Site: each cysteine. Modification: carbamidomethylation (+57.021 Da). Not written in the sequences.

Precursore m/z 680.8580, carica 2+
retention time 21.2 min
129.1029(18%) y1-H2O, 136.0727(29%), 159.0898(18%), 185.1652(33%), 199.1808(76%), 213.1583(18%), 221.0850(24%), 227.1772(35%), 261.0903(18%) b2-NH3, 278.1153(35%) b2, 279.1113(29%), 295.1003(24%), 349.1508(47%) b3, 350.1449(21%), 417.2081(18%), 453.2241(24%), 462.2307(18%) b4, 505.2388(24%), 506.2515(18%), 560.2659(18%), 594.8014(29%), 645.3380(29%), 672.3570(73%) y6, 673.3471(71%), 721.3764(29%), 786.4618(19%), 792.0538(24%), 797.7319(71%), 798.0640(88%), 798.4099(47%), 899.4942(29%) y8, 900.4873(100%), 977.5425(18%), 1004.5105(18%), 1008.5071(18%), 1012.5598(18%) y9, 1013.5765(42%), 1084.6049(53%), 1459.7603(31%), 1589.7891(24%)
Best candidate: YNAINLPEVAEK [fairly confident]
Modified residues: none; Elemental formula: C61H97N15O20; Calculated monoisotopic mass: 1359.7034 Da; Share of listed intensity explained: 19%; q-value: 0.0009; Neutral mass: 1359.701 Da; Stretches of unproven order: Y1-N2, N5-L6, P7-K12

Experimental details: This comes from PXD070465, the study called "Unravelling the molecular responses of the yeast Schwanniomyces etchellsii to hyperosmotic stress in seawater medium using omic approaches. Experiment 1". Sample details: organism: Schwanniomyces etchellsii; strain: CECT 11406; material: yeast cells. Protein cleavage by trypsin. Instrument of acquisition: TripleTOF 6600+.